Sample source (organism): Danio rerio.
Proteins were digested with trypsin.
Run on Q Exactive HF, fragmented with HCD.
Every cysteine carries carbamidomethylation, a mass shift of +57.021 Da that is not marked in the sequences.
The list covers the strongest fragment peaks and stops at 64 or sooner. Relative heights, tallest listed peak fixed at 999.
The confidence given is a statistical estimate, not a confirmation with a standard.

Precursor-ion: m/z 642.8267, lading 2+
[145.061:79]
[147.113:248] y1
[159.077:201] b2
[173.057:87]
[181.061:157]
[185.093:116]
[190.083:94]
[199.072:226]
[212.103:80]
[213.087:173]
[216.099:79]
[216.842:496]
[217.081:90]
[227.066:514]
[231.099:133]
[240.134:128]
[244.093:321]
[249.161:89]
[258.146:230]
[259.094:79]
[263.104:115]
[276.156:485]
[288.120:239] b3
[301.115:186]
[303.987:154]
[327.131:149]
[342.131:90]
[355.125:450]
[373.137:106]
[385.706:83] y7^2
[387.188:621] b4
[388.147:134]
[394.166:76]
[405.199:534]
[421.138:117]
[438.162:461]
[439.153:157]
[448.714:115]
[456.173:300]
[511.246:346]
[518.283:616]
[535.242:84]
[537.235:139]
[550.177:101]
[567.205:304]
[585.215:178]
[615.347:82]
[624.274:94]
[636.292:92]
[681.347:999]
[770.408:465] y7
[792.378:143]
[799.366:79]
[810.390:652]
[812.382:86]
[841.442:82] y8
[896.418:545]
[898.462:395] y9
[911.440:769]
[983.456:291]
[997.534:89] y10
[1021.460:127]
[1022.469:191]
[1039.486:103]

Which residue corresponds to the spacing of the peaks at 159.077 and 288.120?
gap=129.043; residue=glutamate (E); residue mass=129.043

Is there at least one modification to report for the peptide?
The answer is no.

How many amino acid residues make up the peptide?
13 amino acid residues.

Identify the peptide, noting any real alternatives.
SAEVGAPSEVNPK [almost certain, 99%]